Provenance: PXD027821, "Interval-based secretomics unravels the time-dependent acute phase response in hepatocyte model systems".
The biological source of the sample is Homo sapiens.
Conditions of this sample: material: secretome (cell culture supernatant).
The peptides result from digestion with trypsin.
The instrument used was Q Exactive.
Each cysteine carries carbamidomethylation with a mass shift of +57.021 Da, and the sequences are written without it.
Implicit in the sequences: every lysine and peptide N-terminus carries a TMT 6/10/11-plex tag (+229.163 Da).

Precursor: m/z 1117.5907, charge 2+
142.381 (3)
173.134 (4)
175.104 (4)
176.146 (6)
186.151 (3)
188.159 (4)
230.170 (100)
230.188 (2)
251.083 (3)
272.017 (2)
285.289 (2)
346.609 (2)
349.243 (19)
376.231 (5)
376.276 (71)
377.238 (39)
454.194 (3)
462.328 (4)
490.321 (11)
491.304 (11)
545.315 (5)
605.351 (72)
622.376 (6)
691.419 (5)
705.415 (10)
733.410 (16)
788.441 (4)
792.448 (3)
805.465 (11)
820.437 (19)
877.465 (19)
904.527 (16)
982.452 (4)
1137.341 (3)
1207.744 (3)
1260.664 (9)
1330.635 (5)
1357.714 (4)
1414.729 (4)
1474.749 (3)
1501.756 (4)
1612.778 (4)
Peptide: FLDQSGPPSGDVNSLDK (99%)
PTMs: only the fixed ones
Formula: C92[13C]8H158N22[15N]2O33
Calculated mass: 2233.1632 Da
Explained intensity: 88%
Cleavages seen: 12 of 16
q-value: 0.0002
From protein: A-kinase anchor protein 13 (AKAP13, Q12802)
Position in protein: 118-134
Stretches of unproven order: P8-D11, S14-L15
Assigned peaks:
230.17 → intact tag
605.35 → b3
376.28 → y1
377.24 → b1
820.44 → b5
349.24 → a1
877.47 → b6
904.53 → y6
733.41 → b4
490.32 → b2
805.47 → y5
491.30 → y2
705.42 → a4
1260.66 → y10
691.42 → y4
1330.64 → b11
1414.73 → y12
1357.71 → y11
788.44 → y5-NH3
1612.78 → b14-H2O
1501.76 → y13
462.33 → a2
792.45 → a5
454.19 → int PPSGD